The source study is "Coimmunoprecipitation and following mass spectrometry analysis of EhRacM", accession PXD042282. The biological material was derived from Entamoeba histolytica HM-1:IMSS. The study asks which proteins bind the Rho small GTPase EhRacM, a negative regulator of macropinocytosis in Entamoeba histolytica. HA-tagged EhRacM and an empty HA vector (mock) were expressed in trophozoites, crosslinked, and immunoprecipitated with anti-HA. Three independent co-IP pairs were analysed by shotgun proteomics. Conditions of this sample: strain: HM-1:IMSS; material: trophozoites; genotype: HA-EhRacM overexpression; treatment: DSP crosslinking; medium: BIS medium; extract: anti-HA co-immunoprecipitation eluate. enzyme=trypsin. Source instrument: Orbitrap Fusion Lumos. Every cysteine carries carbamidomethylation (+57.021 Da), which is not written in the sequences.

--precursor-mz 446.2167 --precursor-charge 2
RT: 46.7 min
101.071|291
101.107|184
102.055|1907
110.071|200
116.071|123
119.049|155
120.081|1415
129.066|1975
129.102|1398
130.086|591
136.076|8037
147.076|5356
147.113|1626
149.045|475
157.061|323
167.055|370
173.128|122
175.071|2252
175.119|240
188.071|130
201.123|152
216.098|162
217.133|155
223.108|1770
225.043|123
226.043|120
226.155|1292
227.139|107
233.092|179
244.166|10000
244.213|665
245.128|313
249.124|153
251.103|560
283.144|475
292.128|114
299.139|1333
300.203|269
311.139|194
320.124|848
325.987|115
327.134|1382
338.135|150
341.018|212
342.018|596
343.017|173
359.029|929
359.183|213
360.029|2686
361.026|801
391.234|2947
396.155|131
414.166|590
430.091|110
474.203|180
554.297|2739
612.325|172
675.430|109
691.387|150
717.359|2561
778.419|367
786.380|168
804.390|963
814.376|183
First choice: SSYYFPK
Probability correct: 99%
PTMs: none; Formula: C44H58N8O12; Mass error: +1.6 ppm; Cleavages seen: 6 of 6; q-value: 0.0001; Precursor neutral mass: 890.419 Da
Marked peaks: immonium K (101.107); immonium F (120.081); y(1)-18 (129.102); y(1)-17 (130.086); immonium Y (136.076); a(2) (147.076); y(1) (147.113); b(2)-18 (157.061); b(2) (175.071); int FP-28 (217.133); int SY-28 (223.108); y(2)-18 (226.155); y(2)-17 (227.139); int SY-18 (233.092); y(2) (244.166); int FP (245.128); int SY (251.103); int YF-28 (283.144); int YY-28 (299.139); int YF (311.139); b(3)-18 (320.124); int YY (327.134); b(3) (338.135); y(5)^2+ (359.183); y(3) (391.234); int SYY-18 (396.155); int SYY (414.166); int YYF (474.203); y(4) (554.297); y(5) (717.359); y(6)-18 (786.380); y(6) (804.390)